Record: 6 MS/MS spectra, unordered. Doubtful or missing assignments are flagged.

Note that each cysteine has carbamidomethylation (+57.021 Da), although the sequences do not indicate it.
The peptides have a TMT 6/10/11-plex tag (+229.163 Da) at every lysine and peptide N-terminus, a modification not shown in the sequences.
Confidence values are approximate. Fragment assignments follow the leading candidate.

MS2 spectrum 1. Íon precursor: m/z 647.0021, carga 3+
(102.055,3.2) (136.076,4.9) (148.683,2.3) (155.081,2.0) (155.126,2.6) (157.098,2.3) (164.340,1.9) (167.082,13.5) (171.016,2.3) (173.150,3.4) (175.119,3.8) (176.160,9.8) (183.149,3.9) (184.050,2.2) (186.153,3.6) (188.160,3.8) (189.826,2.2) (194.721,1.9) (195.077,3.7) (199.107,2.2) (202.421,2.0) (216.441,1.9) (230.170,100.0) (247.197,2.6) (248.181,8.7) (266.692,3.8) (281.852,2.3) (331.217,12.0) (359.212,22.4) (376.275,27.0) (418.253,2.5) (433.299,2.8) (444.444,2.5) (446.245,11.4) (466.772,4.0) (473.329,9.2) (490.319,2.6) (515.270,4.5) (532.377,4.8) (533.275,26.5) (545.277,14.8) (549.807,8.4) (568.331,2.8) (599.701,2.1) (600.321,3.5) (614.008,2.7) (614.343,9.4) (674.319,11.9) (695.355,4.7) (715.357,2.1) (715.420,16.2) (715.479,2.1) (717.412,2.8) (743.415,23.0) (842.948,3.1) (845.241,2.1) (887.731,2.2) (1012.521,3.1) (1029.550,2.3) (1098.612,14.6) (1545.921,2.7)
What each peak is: 230.170: cleaved tag | 376.275: y1+ | 533.275: b3+ | 743.415: b5+ | 359.212: b1+ | 715.420: a5+ | 1098.612: y8-H3PO4+ | 331.217: a1+ | 446.245: b2+ | 614.343: p-H3PO4+++ | 549.807: y8-H3PO4++ | 532.377: y2+ | 695.355: y10-NH3++ | 515.270: b3-H2O+ | 466.772: y6++ | 266.692: y2++ | 102.055: imm E | 717.412: y4-NH3+
Proposed sequence: ESSPIPS(ph)PTSDRK, confident

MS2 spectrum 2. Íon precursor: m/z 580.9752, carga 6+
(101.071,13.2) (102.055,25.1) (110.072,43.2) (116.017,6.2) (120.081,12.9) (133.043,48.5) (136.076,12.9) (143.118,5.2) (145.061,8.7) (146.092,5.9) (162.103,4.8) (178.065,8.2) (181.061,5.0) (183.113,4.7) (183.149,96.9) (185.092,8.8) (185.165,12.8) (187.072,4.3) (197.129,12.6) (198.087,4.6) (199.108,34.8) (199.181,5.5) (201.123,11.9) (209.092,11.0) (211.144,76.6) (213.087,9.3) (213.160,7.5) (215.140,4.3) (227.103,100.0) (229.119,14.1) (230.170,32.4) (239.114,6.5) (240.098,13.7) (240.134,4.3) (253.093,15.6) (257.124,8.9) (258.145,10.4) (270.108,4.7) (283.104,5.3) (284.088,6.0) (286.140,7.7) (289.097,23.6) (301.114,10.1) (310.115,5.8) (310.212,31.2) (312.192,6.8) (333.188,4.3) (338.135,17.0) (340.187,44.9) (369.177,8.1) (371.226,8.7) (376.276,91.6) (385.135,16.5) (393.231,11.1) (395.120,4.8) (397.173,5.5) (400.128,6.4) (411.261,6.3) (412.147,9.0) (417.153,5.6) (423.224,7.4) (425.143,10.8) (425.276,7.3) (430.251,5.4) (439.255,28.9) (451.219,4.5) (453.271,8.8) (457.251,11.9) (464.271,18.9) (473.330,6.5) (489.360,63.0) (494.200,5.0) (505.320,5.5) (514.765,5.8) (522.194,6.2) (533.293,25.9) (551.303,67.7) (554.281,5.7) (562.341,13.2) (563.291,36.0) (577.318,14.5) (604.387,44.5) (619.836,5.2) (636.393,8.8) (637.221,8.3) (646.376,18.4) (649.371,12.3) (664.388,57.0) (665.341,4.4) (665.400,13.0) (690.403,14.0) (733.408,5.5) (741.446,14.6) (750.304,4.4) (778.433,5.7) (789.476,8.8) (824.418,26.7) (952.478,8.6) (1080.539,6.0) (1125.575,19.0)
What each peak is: 376.276: y1+ | 551.303: b3+ | 489.360: y2+ | 664.388: b4+ | 133.043: imm C(cam) | 340.187: internal PEI | 604.387: y3+ | 110.072: imm H | 563.291: y8++ | 230.170: cleaved tag | 310.212: internal IVP | 439.255: internal PIVE | 824.418: b5+ | 533.293: b3-H2O+ | 102.055: imm E | 1125.575: y8+ | 464.271: b2+ | 646.376: b4-H2O+ | 385.135: internal PDGD | 741.446: y4+ | 101.071: imm Q | 665.400: b4+ iso1 | 136.076: imm Y | 457.251: y6++ | 393.231: b1+ | 425.143: internal DGDH | 301.114: internal QN(deam)G | 453.271: internal PEIL | 636.393: a4+ | 371.226: y4++ | 952.478: b6+ | 637.221: internal PDGDHD | 286.140: internal N(deam)GI | 522.194: internal PDGDH | 1080.539: b7+ | 310.115: internal GDH | 514.765: y7++ | 554.281: y8-H2O++ | 417.153: internal CQQ | 619.836: y9++ | 270.108: internal PDG
Proposed sequence: YASICQQN(deam)GIVPIVEPEILPDGDHDLK with an M+1 precursor, probable

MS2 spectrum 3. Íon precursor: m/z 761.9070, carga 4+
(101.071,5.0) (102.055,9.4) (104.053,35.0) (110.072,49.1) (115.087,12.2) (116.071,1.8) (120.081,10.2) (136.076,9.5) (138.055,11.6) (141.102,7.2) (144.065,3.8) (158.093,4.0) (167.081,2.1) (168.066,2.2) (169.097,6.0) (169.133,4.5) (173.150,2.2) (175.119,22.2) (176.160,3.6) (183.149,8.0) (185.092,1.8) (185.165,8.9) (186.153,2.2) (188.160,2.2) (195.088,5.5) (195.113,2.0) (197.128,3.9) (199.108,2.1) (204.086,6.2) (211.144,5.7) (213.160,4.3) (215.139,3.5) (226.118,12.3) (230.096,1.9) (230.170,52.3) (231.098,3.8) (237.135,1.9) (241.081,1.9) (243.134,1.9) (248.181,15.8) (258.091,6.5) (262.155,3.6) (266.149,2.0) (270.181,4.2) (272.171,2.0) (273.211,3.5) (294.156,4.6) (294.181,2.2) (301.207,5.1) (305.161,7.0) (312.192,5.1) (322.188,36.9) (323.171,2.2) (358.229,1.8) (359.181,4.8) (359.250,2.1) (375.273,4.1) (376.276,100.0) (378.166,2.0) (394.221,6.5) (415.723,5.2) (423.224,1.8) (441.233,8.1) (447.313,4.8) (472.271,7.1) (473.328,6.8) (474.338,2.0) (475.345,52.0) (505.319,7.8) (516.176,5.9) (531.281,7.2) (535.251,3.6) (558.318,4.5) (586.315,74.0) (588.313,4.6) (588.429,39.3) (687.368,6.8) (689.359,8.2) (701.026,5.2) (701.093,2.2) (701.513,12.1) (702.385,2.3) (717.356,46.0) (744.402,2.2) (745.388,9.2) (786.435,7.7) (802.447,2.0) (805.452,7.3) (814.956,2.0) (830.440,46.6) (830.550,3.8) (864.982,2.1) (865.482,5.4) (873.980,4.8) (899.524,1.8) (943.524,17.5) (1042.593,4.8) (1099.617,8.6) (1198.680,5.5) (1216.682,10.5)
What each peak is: 376.276: y1+ | 586.315: b4+ | 230.170: cleaved tag | 475.345: y2+ | 110.072: imm H | 830.440: b6+ | 717.356: b5+ | 588.429: y3+ | 104.053: imm M | 943.524: b7+ | 701.513: y4+ | 1216.682: y8+ | 102.055: imm E | 185.165: internal LV-CO | 1099.617: b9+ | 689.359: a5+ | 805.452: y12-H3PO4++ | 472.271: b3+ | 258.091: internal PC | 516.176: internal PCEE | 195.088: internal HG | 1198.680: b10+ | 865.482: b15-H3PO4++ iso1 | 301.207: b1+ | 359.181: internal NML | 873.980: y13-H3PO4++ | 1042.593: b8+ | 294.156: internal GVH | 558.318: a4+ | 213.160: internal LV | 270.181: internal LVG | 830.550: y5+ | 273.211: a1+ | 215.139: internal EI-CO | 864.982: b15-H3PO4++ | 359.250: y1-NH3+ | 802.447: a6+ | 814.956: b14-NH3++ | 237.135: internal VH | 230.096: internal PC-CO | 243.134: internal EI | 358.229: b2+
Proposed sequence: AGNNMLLVGVHGPRT(ph)PCEEILVK with an M+2 precursor, confident

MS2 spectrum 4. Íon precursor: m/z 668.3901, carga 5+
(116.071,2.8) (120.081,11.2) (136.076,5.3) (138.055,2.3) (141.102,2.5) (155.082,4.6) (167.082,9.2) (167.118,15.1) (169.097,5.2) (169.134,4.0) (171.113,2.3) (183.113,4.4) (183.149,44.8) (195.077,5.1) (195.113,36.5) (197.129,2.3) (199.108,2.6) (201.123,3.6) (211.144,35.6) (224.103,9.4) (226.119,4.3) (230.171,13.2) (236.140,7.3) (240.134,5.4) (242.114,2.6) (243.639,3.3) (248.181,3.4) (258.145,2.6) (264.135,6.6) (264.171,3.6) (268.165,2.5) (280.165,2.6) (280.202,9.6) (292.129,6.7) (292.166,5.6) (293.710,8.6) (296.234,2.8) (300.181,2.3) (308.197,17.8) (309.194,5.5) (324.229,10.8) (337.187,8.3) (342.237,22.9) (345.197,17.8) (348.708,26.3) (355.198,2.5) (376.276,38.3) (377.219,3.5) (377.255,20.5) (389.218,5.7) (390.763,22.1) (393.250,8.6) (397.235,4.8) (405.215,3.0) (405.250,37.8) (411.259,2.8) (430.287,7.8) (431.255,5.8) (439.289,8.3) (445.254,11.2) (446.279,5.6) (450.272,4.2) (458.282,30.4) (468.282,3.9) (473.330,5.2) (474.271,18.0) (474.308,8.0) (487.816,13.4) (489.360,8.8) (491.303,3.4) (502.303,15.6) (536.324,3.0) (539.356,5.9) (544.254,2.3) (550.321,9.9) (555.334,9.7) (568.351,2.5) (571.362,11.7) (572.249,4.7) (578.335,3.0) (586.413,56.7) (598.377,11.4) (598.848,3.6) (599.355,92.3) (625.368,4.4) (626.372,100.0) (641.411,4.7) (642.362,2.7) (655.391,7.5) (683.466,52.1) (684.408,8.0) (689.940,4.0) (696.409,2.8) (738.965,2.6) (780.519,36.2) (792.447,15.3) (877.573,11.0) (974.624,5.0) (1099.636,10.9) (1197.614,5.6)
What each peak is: 626.372: b4+ | 599.355: internal PPPPPL | 586.413: y3+ | 683.466: y4+ | 183.149: internal IP-CO | 376.276: y1+ | 405.250: internal PPLP | 195.113: internal PP | 780.519: y5+ | 211.144: internal IP | 458.282: b2+ | 342.237: y4++ | 390.763: y5++ | 308.197: internal PPL | 345.197: b1+ | 502.303: internal PPPPL | 792.447: b6-H3PO4+ | 167.118: internal PP-CO | 487.816: y7++ | 230.171: cleaved tag | 598.377: a4+ | 877.573: y6+ | 1099.636: b9-H3PO4+ | 324.229: internal LPL | 555.334: b3+ | 489.360: y2+ | 293.710: y3++ | 439.289: y6++ | 430.287: a2+ | 389.218: internal PPPP | 292.166: internal PPP | 1197.614: b9+ | 240.134: internal LSG-H2O | 169.097: internal PA | 974.624: y7+ | 572.249: internal PS(ph)PPL | 641.411: y10++ | 183.113: internal LS-H2O | 169.134: internal VP-CO | 689.940: y11++ | 468.282: internal PLLSG | 201.123: internal LS | 411.259: internal PLLS | 258.145: internal LSG | 141.102: internal PA-CO | 197.129: internal VP
Proposed sequence: DIPAPS(ph)PPLPLLSGVPPPPPLPPPPPIK with an M+2 precursor, confident

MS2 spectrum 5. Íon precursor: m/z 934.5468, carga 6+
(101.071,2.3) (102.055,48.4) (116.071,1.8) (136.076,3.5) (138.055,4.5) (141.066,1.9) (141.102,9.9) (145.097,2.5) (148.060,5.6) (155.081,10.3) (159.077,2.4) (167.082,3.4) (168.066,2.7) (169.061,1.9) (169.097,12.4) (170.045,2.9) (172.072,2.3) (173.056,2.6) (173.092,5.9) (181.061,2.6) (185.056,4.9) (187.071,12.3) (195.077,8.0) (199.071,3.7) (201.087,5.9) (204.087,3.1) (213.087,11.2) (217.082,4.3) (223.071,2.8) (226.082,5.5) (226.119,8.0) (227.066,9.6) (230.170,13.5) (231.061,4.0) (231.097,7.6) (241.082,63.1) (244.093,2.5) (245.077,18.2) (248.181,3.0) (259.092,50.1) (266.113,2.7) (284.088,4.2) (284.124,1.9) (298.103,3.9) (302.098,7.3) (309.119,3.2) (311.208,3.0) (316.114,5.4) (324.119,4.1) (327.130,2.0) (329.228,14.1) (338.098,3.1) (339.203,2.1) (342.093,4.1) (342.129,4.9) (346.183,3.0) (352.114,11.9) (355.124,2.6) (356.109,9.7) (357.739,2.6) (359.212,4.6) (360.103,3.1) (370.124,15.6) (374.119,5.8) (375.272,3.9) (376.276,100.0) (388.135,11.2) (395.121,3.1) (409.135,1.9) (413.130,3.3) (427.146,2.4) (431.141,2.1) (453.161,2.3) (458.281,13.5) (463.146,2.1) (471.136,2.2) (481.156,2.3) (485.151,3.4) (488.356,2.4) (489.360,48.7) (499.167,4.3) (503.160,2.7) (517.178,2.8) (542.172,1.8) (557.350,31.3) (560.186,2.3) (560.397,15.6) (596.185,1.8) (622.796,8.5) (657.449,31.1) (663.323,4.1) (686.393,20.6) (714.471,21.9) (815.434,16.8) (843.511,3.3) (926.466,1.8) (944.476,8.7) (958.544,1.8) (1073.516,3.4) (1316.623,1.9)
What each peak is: no assignments
Proposed sequence: unknown

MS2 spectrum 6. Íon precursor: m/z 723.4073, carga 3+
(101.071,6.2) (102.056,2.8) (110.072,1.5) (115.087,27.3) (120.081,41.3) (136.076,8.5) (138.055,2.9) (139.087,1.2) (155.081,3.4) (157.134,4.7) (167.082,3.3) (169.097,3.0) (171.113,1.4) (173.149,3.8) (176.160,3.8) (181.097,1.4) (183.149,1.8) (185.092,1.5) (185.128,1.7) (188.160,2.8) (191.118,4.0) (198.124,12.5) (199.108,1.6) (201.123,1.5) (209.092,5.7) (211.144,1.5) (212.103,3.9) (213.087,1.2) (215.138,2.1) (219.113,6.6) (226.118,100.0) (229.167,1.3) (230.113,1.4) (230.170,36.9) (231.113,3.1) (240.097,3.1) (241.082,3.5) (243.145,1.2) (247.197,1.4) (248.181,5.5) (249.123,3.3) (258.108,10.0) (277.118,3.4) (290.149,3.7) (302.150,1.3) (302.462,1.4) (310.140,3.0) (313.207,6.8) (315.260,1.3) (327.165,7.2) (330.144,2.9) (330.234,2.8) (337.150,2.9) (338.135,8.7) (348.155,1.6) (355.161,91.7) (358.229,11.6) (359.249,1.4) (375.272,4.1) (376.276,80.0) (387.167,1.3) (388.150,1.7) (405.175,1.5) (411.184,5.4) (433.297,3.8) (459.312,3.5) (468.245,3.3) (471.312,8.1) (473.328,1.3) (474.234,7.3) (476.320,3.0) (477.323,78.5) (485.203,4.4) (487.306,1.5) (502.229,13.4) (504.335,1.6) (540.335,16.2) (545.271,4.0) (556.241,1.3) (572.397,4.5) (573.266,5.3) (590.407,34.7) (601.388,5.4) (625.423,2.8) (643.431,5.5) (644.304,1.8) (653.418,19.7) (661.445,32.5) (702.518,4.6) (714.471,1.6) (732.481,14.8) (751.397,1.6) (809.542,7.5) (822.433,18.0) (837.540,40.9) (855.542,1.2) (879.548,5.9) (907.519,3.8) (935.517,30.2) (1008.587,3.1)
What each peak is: 226.118: internal PQ | 355.161: internal PQE | 376.276: y1+ | 477.323: y2+ | 120.081: imm F | 837.540: b6-H3PO4+ | 230.170: cleaved tag | 590.407: y3+ | 661.445: y4+ | 935.517: b6+ | 653.418: b4-H3PO4+ | 822.433: b5+ | 540.335: b3-H3PO4+ | 732.481: y5+ | 502.229: internal PQEF | 198.124: internal PQ-CO | 358.229: b1+ | 258.108: internal QE | 471.312: b2+ | 219.113: internal FA | 101.071: imm Q | 879.548: y6+ | 643.431: y4-H2O+ | 573.266: internal PQEFA | 157.134: internal IA-CO | 572.397: y3-H2O+ | 191.118: internal FA-CO | 907.519: a6+ | 290.149: internal FAA | 459.312: y2-H2O+ | 277.118: internal EF | 468.245: internal LPQE | 249.123: internal EF-CO | 240.097: internal QE-H2O | 1008.587: y7+ | 337.150: internal PQE-H2O | 330.144: internal EFA-H2O | 102.056: imm E | 330.234: a1+ | 215.138: internal LT | 183.149: internal LP-CO | 644.304: internal PQEFAA | 185.128: internal IA | 714.471: y5-H2O+ | 348.155: internal EFA | 751.397: b4+ | 405.175: internal QEF | 211.144: internal LP | 230.113: internal QE-CO | 359.249: y1-NH3+ | 387.167: internal QEF-H2O
Proposed sequence: QLS(ph)IALPQEFAALTK, confident

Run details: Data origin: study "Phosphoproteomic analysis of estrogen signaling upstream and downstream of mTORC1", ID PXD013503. The specimen is from Homo sapiens. The study examines how estrogen signaling in breast cancer cells acts upstream and downstream of mTORC1 by comparing phosphoproteomes of cells treated with estrogen alone or with estrogen plus the mTOR inhibitor rapamycin. The samples were TMT-labelled and pooled, and each run holds all conditions mixed. Measured on Q Exactive.